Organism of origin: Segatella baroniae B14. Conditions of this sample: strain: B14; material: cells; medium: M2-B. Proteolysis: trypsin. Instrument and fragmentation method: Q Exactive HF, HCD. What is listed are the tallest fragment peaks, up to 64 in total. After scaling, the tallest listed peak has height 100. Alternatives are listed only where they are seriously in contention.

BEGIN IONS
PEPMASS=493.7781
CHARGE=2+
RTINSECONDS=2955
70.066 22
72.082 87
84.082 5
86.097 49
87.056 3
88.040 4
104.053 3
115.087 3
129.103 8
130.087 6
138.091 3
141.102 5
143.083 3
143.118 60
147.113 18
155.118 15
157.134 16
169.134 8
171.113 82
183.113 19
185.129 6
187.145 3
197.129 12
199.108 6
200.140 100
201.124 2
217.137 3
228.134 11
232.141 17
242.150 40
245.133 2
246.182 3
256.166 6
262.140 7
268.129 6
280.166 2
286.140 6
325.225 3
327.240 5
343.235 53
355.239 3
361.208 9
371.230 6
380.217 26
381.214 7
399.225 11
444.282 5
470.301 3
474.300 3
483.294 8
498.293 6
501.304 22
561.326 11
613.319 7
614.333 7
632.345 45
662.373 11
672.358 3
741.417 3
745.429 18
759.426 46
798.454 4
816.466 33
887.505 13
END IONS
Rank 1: NLPTSIVDK
P(correct): 99%
Molecular formula: C43H75N11O15 | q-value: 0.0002 | Protein match: Outer membrane protein beta-barrel domain-containing protein (PBR_1803, D8DUQ2) | Residues: 93-101 | Observed mass: 985.542 Da
Peaks accounted for: 70.07 -> immonium P; 72.08 -> immonium V; 84.08 -> immonium K-NH3; 86.10 -> immonium L/I; 87.06 -> a1; 88.04 -> immonium D; 129.10 -> y1-H2O; 130.09 -> y1-NH3; 147.11 -> y1; 183.11 -> SI-H2O internal; 199.11 -> PT internal; 200.14 -> a2; 201.12 -> SI internal; 228.13 -> b2; 262.14 -> y2; 268.13 -> PTS-H2O internal; 286.14 -> PTS internal; 361.21 -> y3; 380.22 -> y7^2; 399.23 -> LPTS internal; 498.29 -> PTSIV internal; 561.33 -> y5; 613.32 -> PTSIVD internal; 662.37 -> y6; 741.42 -> y7-H2O; 759.43 -> y7
Likely also present: VAALMGTPVK [z=2] - 171.11 -> b2; 242.15 -> b3; 246.18 -> y2; 343.24 -> y3; 444.28 -> y4; 501.30 -> y5; 632.35 -> y6; 745.43 -> y7; 816.47 -> y8; 887.51 -> y9